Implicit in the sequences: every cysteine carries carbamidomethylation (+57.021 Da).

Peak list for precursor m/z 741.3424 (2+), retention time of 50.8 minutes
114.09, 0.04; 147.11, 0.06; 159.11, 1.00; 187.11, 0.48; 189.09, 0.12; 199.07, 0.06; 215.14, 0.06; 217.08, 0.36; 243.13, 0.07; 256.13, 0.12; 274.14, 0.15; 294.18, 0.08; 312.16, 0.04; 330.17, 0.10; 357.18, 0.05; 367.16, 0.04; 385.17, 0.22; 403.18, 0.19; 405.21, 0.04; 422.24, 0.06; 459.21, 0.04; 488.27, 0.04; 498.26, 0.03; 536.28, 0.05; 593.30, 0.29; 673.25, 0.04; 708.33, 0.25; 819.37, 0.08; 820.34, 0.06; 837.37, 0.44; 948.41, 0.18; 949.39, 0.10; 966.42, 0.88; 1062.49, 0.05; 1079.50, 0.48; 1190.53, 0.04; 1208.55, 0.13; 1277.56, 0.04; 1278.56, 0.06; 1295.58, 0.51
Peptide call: SVSEIEEN[+0.9840]GNQFK (99%)
Error: +1.4 ppm
Share of listed intensity explained: 96%
Bonds covered: 11 of 12
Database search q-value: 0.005
Protein match: Fatty acid binding protein 1-B.1 (fabp1b.1, Q4VBT1)
Species: Danio rerio
Neutral mass: 1480.670 Da
Stretches of unproven order: S1-V2
Peak labels: y(1) at 147.11, a(2) at 159.11, b(2) at 187.11, int. SE-CO at 189.09, int. SE-H2O at 199.07, int. EI-CO at 215.14, int. SE at 217.08, int. EI at 243.13, b(3)-H2O at 256.13, b(3) at 274.14, y(2) at 294.18, int. SEI-H2O at 312.16, int. SEI at 330.17, b(4)-H2O at 385.17, b(4) at 403.18, y(3)-NH3 at 405.21, y(3) at 422.24, int. SEIE at 459.21, b(5)-H2O at 498.26, y(4) at 536.28, y(5) at 593.30, y(6) at 708.33, y(7)-H2O at 819.37, y(7)-NH3 at 820.34, y(7) at 837.37, y(8)-H2O at 948.41, y(8)-NH3 at 949.39, y(8) at 966.42, y(9) at 1079.50, y(10)-H2O at 1190.53, y(10) at 1208.55, y(11)-H2O at 1277.56, y(11)-NH3 at 1278.56, y(11) at 1295.58

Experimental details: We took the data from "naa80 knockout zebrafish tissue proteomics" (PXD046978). Source species: Danio rerio. Proteolysis: trypsin. Measured on Orbitrap Exploris 480 (HCD).